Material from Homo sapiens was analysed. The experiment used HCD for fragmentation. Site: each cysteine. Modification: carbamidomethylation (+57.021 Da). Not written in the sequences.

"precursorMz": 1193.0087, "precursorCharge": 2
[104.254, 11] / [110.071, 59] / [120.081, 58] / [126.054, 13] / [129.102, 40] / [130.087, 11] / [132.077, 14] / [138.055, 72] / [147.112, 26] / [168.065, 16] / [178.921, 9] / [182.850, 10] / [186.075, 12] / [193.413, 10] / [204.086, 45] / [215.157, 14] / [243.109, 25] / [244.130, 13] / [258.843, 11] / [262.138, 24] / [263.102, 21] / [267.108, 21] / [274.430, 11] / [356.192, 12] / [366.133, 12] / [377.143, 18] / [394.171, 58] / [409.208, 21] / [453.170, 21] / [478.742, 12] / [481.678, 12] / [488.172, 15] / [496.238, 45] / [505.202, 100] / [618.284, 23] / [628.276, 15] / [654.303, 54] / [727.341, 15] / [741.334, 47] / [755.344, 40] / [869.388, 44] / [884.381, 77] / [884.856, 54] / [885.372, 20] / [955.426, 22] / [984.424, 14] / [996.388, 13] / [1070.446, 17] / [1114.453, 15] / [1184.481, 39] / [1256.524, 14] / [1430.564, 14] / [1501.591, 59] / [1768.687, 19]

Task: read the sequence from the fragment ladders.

The precursor, m/z 1193.0087 with charge state 2+, has neutral mass 2384.003 Da.

We read the y series from the C-terminus, starting from water plus a proton (19.018):
y1 147.112: +128.094 = K
y2 262.138: +115.026 = D
y3 409.208: +147.070 = F
y4 496.238: +87.030 = S
y6 654.303: +158.065 = a gap (could be A + S, or G + T, in either order)
y7 741.334: +87.031 = S
y8 869.388: +128.054 = Q
y9 984.424: +115.036 = D
Difference between MH+ and the last y ion: 1400.59 = unidentified residues

Take a proton (1.007) as the start and read the b series from the N-terminus:
b2 263.102: +262.095 = a gap (could be D + F, or M + M, in either order)
b3 377.143: +114.041 = N
b4 505.202: +128.059 = Q
b5 618.284: +113.082 = L/I
b6 755.344: +137.060 = H
b7 884.381: +129.037 = E
b8 955.426: +71.045 = A
b9 1070.446: +115.020 = D

b 1070.446 plus y 984.424 differs from the neutral mass plus two protons by 331.15 = unidentified residues

Putting the steps together: {262.095}NQLHEAD{331.15}DQS{158.065}SFDK. This is not a full sequence. L stands for leucine or isoleucine, which have the same mass.

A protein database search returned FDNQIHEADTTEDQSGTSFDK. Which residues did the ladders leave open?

262.095 Da is FD, whose residues add up to 262.095.
331.15 Da is TTE, whose residues add up to 331.138.
158.065 Da is GT, whose residues add up to 158.069.
Total: 2384.004 Da calculated, 2384.003 Da from the precursor.

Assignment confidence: firm
Ion assignments: imm(H) = 110.071, imm(F) = 120.081, y1-18 = 129.102, y1-17 = 130.087, y1 = 147.112, int(NQ) = 243.109, y2-18 = 244.130, y2 = 262.138, b2 = 263.102, int(HE) = 267.108, int(NQI) = 356.192, b3 = 377.143, y3 = 409.208, int(HEAD) = 453.170, b4-17 = 488.172, y4 = 496.238, b4 = 505.202, b5 = 618.284, y6 = 654.303, y7 = 741.334, b6 = 755.344, y8 = 869.388, b7 = 884.381, b8 = 955.426, y9 = 984.424, b9 = 1070.446, precursor-17^2 = 1184.481, y13 = 1430.564